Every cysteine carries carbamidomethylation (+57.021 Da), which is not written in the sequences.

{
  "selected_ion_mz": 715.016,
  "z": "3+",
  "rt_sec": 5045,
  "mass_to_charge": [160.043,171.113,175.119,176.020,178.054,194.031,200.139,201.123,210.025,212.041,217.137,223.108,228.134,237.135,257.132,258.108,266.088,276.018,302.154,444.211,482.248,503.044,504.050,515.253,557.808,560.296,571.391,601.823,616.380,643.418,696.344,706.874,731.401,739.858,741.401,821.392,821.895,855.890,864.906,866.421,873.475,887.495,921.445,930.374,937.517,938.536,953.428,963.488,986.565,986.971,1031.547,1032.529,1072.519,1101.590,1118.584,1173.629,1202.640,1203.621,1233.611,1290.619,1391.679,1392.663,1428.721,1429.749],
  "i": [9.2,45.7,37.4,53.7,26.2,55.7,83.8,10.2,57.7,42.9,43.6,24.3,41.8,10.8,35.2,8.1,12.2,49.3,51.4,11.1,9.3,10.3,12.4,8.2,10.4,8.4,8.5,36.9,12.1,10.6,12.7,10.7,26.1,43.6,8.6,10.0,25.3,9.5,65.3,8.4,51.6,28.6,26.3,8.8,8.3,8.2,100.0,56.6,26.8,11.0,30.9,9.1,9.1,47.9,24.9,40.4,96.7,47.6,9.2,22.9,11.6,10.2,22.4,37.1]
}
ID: VAMISYSTGDSGSGVDVDKVR, firm
Calculated monoisotopic mass: 2142.0263 Da; Share of listed intensity explained: 27%; Protein: Phosphate acetyltransferase (pta, Q9I5A5); Residues: 574-594; Organism: Pseudomonas aeruginosa
Assigned peaks: y17²⁺ = 864.906; b3 = 302.154; b2 = 171.113; y15²⁺ = 739.858; y1 = 175.119; y10 = 1031.547; y8 = 887.495; y18²⁺ = 921.445; y6 = 731.401; y11 = 1118.584; y13 = 1290.619; y14²⁺ = 696.344; y5 = 616.380; y14 = 1391.679; y19²⁺ = 986.971; y16²⁺ = 821.392; y17-H2O²⁺ = 855.890; y12 = 1233.611

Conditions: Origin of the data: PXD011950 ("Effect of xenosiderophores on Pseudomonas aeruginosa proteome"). The sample comes from Pseudomonas aeruginosa PAO1. Peptides were generated by digestion with trypsin. Mass spectrometer: Q Exactive.